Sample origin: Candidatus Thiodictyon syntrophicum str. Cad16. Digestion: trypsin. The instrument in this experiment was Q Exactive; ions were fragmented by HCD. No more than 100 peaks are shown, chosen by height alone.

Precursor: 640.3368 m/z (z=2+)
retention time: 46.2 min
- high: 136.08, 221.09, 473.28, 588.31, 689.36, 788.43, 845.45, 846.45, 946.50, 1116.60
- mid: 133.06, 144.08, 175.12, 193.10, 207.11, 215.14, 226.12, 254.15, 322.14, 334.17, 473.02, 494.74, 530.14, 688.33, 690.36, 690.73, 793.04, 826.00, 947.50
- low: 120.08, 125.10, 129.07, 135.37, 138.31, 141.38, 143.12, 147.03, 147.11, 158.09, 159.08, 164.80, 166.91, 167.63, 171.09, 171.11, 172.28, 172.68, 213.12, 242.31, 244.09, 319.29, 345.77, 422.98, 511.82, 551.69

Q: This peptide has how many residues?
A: 12 amino acid residues.

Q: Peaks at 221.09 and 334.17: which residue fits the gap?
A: They sit 113.08 apart, and that matches leucine or isoleucine (L/I) (residue mass 113.08).

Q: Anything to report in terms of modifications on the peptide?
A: Modifications to report: none.

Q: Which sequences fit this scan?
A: YGLTGVTDAQVR
Probability: 0.99
Close rivals: none

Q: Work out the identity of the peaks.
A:
136.08: Y immonium
143.12: internal GL-CO
158.09: y1-NH3
159.08: internal TG
171.11: internal GL
175.12: y1
193.10: a2
215.14: internal LT
221.09: b2
334.17: b3
473.28: y4
588.31: y5
689.36: y6
690.36: y6 M+1
788.43: y7
845.45: y8
846.45: y8 M+1
946.50: y9
947.50: y9 M+1
1116.60: y11

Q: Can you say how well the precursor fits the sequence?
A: m/z calculated: 640.3357. Resulting error: +1.7 ppm.

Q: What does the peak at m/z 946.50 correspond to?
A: The m/z 946.50 peak is y9, meaning the last 9 residues (TGVTDAQVR), charge 1+.

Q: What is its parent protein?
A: ABC transporter (THSYN_14650, A0A2K8U916), residues 450 to 461.

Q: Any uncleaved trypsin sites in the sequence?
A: Missed cleavages: none.